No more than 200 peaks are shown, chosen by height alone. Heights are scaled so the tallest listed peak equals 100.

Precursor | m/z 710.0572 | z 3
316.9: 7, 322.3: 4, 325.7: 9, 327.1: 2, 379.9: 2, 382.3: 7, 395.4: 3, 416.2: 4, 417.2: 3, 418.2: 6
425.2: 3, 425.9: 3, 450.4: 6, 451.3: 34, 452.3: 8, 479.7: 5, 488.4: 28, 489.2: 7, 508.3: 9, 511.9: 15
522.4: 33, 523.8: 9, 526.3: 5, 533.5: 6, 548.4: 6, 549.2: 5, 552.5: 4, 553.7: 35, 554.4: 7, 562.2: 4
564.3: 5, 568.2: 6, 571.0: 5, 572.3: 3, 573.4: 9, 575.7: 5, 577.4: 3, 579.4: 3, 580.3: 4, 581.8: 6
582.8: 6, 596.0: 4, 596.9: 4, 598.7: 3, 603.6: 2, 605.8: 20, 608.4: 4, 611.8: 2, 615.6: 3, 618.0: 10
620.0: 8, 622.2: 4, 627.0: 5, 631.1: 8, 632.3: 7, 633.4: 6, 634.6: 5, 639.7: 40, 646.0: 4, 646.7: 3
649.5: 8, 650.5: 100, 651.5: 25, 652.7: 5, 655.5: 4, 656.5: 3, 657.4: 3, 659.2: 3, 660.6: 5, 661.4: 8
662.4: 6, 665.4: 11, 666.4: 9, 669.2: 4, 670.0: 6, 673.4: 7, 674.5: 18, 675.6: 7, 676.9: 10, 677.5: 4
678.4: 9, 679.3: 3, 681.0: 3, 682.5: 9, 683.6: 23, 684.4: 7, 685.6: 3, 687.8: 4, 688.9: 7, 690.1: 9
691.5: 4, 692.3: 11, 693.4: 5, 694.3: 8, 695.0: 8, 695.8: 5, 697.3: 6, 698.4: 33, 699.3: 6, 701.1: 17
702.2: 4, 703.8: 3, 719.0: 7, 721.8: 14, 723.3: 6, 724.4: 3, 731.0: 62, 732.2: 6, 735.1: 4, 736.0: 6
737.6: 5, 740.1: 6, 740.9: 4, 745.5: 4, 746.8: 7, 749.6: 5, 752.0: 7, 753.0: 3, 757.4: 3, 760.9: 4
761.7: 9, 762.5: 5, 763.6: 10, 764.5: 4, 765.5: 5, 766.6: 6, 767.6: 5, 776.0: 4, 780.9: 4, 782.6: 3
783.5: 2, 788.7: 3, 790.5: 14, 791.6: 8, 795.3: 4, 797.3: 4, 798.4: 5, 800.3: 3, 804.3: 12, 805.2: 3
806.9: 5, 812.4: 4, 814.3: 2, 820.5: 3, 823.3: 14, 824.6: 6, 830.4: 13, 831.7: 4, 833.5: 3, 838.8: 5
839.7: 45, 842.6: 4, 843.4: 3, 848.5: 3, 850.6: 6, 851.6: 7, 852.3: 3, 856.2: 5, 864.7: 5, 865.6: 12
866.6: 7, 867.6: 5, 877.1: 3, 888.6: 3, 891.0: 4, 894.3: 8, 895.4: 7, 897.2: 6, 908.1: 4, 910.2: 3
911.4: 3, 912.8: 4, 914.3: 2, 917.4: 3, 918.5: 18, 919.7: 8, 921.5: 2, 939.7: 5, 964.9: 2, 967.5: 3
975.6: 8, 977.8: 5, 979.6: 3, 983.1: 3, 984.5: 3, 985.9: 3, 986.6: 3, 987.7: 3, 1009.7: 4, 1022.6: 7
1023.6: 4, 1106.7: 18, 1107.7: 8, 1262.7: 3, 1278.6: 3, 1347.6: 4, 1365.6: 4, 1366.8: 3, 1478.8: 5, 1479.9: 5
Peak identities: 451.3 is y1+ | 522.4 is y2+ | 650.5 is y3+ | 325.7 is y3++ | 763.6 is y4+ | 850.6 is y5+ | 1022.6 is y7+ | 511.9 is y7++ | 605.8 is y9++ | 533.5 is b2+ | 790.5 is b5+ | 918.5 is b6+ | 975.6 is b7+ | 488.4 is b7++ | 1106.7 is b8+ | 553.7 is b8++ | 639.7 is b10++ | 683.6 is b11++ | 1478.8 is b12+ | 804.3 is b13++ | 839.7 is b14++ | 631.1 is b10-H2O++ | 674.5 is b11-H2O++ | 731.0 is b12-H2O++ | 830.4 is b14-H2O++ | 452.3 is y1+ iso1 | 651.5 is y3+ iso1 | 764.5 is y4+ iso1 | 791.6 is b5+ iso1 | 919.7 is b6+ iso1 | 1023.6 is y7+ iso1 | 1107.7 is b8+ iso1 | 1479.9 is b12+ iso1
Peptide call: [TMTpro]-DLSGLQGMN[Deamidated]GSIQAK[TMTpro]
Posterior probability: 0.95
Lower-ranked matches: none
Molecular formula: C78[13C]14H156N20[15N]4O30S
Error: +0.3 ppm
Bond coverage: 10 of 14
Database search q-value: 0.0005
From protein: 1-phosphatidylinositol 3-phosphate 5-kinase (PIKFYVE, Q9Y2I7)
Location: 1109-1123
Neutral mass: 2127.150 Da

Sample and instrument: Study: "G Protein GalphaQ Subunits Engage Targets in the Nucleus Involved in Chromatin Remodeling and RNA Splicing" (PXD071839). Sample species: Homo sapiens. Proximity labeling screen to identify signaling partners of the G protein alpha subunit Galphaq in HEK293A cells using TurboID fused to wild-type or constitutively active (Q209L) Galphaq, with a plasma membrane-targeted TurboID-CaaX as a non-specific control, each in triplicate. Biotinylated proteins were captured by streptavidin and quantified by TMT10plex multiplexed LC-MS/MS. Sample conditions: strain: HEK293A; material: cells; extract: streptavidin pulldown of biotinylated proteins; multiplexed conditions: Galphaq(Q209L)-TurboID, Galphaq(wild type)-TurboID, TurboID-CaaX control. For digestion, trypsin was used. Run on Orbitrap Fusion, fragmented with CID. Fragment masses are of low resolution, good to about 0.5 m/z.